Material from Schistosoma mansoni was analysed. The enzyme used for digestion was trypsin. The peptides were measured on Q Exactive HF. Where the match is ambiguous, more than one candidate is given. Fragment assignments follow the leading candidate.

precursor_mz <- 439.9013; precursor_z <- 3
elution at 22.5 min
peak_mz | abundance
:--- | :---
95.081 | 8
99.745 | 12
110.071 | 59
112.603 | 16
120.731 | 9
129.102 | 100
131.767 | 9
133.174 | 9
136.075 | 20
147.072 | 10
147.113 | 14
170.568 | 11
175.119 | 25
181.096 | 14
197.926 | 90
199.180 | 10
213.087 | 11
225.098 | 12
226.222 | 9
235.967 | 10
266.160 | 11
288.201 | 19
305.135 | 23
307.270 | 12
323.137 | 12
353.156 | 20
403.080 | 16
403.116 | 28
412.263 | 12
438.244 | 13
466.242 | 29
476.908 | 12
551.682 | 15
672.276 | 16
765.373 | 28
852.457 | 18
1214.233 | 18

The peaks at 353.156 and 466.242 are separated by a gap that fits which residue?
The difference is 113.086, which corresponds to leucine or isoleucine (L/I), residue mass 113.084.

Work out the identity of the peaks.
147.113	y(1)
412.263	y(3)
852.457	y(7)
225.098	b(2)
353.156	b(3)
466.242	b(4)
129.102	y(1)-H2O
266.160	y(2)-H2O
438.244	a(4)
110.071	immonium H

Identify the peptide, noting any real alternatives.
HSQIPDIDKHK
Assignment confidence: 99%
Close rivals: none

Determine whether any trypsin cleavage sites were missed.
The sequence shows 1: after K9.